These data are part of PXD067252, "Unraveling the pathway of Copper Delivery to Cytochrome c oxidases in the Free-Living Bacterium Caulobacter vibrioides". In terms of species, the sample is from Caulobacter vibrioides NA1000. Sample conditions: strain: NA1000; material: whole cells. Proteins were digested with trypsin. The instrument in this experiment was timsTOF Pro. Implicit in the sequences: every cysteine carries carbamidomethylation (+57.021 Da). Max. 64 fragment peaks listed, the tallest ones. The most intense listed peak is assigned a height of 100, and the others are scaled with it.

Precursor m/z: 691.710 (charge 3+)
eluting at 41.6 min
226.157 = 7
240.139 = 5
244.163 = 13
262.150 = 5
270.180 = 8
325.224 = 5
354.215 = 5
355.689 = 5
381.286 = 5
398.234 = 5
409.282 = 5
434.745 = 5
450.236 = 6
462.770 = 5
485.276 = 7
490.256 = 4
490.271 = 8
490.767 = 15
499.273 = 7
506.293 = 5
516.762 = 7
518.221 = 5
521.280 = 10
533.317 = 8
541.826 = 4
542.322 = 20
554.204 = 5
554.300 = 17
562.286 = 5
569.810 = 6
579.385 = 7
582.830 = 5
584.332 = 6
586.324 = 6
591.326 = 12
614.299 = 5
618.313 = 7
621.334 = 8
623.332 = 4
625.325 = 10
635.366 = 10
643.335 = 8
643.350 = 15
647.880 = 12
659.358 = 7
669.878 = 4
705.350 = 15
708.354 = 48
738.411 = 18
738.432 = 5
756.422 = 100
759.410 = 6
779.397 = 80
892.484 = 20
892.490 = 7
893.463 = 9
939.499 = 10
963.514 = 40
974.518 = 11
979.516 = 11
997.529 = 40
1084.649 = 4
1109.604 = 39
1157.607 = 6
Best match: KGDVATALPSGLALASTFEPK
Estimated confidence: good
Monoisotopic mass: 2072.1154 Da; Explained intensity: 57%; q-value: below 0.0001; From protein: Beta-glucosidase (CCNA_01832, A0A0H3C8A9); Protein positions: 123-143; Measured neutral mass: 2072.108 Da; Order taken from the database: K1-A7, P9-G11, T17-E19, P20-K21
Matched peaks: 226.157 -> y2-H2O; 244.163 -> y2; 490.271 -> b11-H2O++; 499.273 -> b11++; 554.300 -> b6-H2O; 591.326 -> b13++; 621.334 -> y5; 625.325 -> b7-H2O; 643.335 -> b7; 647.880 -> b14++; 659.358 -> y13++; 708.354 -> y6; 738.411 -> b8-H2O; 756.422 -> b8; 779.397 -> y7; 892.484 -> y8; 963.514 -> y9; 979.516 -> b11-H2O; 997.529 -> b11